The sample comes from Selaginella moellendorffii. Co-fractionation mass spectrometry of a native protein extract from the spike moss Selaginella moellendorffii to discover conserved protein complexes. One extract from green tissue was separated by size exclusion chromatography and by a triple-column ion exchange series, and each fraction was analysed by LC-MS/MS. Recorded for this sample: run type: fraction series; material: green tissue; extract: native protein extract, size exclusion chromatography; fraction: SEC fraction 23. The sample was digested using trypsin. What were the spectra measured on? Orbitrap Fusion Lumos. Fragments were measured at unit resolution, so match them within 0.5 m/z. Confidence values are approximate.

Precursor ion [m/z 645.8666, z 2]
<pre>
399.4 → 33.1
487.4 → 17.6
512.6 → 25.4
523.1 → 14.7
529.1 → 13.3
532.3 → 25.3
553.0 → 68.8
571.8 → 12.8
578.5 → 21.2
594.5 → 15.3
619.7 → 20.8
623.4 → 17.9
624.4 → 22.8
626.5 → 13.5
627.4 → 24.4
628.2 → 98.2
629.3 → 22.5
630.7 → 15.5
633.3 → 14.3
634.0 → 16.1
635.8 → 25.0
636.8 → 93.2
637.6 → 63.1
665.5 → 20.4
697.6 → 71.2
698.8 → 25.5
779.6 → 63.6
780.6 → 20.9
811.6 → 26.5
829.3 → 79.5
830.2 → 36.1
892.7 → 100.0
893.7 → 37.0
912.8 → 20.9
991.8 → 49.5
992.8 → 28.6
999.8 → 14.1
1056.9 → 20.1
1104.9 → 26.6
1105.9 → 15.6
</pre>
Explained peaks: y6 at 578.5, y7 at 665.5, y8 at 779.6, y9 at 892.7, y10 at 991.8, y11 at 1104.9, y11²⁺ at 553.0, b4 at 399.4, b5 at 512.6, b6 at 626.5, precursor-H2O²⁺ at 636.8, y8+i at 780.6, y9+i at 893.7, y10+i at 992.8, y11+i at 1105.9
Proposed peptide: SVLVINSGSSSIK (99%)
Backbone bonds with an ion: 6 of 12
Protein: Probable acetate kinase (SELMODRAFT_420799, D8SD58)
Residues: 4-16
Species: Selaginella moellendorffii
Measured neutral mass: 1289.719 Da